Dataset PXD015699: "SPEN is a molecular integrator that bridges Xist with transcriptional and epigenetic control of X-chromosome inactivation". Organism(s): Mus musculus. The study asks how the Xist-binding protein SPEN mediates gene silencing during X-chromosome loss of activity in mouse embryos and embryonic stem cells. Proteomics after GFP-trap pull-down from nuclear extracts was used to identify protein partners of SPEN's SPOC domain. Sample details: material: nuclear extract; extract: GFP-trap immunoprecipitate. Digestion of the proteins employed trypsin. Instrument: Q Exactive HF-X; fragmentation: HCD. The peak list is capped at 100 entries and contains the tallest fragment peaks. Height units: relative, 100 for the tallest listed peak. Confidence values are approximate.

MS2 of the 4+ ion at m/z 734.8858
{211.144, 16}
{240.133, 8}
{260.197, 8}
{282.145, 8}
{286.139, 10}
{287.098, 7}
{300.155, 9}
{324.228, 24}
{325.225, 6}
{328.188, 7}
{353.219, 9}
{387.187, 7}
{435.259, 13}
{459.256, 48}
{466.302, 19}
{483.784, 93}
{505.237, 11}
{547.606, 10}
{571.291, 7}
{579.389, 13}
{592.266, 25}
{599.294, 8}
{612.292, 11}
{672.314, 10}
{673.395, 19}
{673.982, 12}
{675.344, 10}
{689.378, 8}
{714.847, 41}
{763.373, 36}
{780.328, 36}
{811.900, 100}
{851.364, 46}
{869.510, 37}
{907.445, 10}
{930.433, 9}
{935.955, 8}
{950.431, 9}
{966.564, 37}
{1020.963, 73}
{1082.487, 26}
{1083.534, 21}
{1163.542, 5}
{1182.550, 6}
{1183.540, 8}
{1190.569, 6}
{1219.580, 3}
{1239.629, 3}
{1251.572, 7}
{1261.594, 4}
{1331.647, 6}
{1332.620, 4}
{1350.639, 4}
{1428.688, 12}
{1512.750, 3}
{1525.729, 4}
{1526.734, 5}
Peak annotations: 459.26 y5, 673.40 y7 +TI, 869.51 y9 +PV, 435.26 y9²⁺, 966.56 y10 +P, 483.78 y10²⁺, 1239.63 b23²⁺, 328.19 y7-H2O²⁺, 282.15 int. PTT-H2O, 300.16 int. PTT
Interpretation: SAPTTLYLVHTDHAYQATPPVTIPGSAK
Estimated confidence: 0.60
Precursor neutral mass: 2935.514 Da